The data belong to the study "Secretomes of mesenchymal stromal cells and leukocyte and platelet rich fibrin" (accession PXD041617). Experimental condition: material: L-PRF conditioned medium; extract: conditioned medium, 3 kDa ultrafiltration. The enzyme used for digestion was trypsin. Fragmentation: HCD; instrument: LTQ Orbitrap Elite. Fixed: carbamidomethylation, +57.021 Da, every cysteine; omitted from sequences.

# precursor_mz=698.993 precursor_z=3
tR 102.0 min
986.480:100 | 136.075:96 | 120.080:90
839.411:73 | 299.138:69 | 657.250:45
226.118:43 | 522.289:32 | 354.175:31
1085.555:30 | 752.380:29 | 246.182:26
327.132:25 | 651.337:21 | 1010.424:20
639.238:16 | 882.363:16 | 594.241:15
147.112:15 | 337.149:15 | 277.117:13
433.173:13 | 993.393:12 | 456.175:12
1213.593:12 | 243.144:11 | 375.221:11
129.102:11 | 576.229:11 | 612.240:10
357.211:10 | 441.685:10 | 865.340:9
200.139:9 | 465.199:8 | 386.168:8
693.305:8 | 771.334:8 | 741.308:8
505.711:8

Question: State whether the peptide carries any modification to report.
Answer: The answer is no.

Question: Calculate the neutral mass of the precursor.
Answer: Mass (neutral) 2093.957 Da, computed as (m/z − 1.00728) × 3.

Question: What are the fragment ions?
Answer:
147.11	y1+ +K
246.18	y2+ +V
375.22	y3+ +E
522.29	y4+ +F
651.34	y5+ +E
752.38	y6+ +T
839.41	y7+ +S
986.48	y8+ +F
1085.56	y9+ +V
1213.59	y10+ +Q
327.13	b2+ +YY
456.18	b3+ +E
657.25	b5+ +NS
882.36	b7+ +PQ
1010.42	b8+ +Q
129.10	y1-H2O+
357.21	y3-H2O+
639.24	b5-H2O+
865.34	b7-NH3+
993.39	b8-NH3+
299.14	a2+
693.31	precursor-NH3+++
226.12	internal PQ
277.12	internal EF
354.18	internal PQQ
465.20	internal FSTE
120.08	Imm-F
136.08	Imm-Y

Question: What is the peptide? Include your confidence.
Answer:
- YYENSPQQVFSTEFEVK: 99%

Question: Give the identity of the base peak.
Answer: mz=986.480; ion=y8+; description=the last 8 residues (FSTEFEVK), charge 1+

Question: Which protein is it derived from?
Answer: Complement C3 (C3, P01024), residues 209 to 225.